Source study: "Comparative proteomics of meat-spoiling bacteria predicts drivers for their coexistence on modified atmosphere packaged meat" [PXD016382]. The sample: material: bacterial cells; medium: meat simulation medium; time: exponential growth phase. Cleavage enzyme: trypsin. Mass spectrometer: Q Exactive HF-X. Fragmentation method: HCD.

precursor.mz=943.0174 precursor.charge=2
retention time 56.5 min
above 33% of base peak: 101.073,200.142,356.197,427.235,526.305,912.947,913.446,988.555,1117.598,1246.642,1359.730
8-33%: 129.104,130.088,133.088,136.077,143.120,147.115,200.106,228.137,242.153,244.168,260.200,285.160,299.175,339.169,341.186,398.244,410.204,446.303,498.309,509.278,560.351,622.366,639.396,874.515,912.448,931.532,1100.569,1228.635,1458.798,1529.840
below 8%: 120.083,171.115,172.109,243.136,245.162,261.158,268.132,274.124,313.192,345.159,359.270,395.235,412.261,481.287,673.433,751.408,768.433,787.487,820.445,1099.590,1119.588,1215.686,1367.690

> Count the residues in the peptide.
The peptide has 18 residues.

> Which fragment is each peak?
101.07 -> Imm-Q | 129.10 -> y1-H2O+ | 130.09 -> y1-NH3+ | 143.12 -> int. AV-CO | 147.12 -> y1+ | 171.12 -> int. AV | 172.11 -> int. QA-CO | 200.11 -> int. QA | 200.14 -> a2+ | 228.14 -> b2+ | 242.15 -> int. LQ | 243.14 -> int. LE | 260.20 -> y2+ | 299.18 -> int. QAV | 313.19 -> int. LQA | 339.17 -> b3-NH3+ | 356.20 -> b3+ | 359.27 -> y3+ | 412.26 -> int. LQAV | 427.24 -> b4+ | 446.30 -> y4+ | 498.31 -> a5+ | 509.28 -> b5-NH3+ | 526.31 -> b5+ | 560.35 -> y5+ | 622.37 -> b6-NH3+ | 639.40 -> b6+ | 673.43 -> y6+ | 751.41 -> b7-NH3+ | 768.43 -> b7+ | 820.45 -> y16-H2O++ | 874.52 -> y8+ | 931.53 -> y9+ | 988.56 -> y10+ | 1099.59 -> y11-H2O+ | 1100.57 -> y11-NH3+ | 1117.60 -> y11+ | 1228.64 -> y12-H2O+ | 1246.64 -> y12+ | 1359.73 -> y13+ | 1458.80 -> y14+ | 1529.84 -> y15+

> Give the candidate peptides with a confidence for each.
- NLQAVLEEGGSNLNSVIK | confident, 99%

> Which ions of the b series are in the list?
b2, b3, b4, b5, b6 and b7.

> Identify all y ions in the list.
y1, y2, y3, y4, y5, y6, y8, y9, y10, y11, y12, y13, y14 and y15.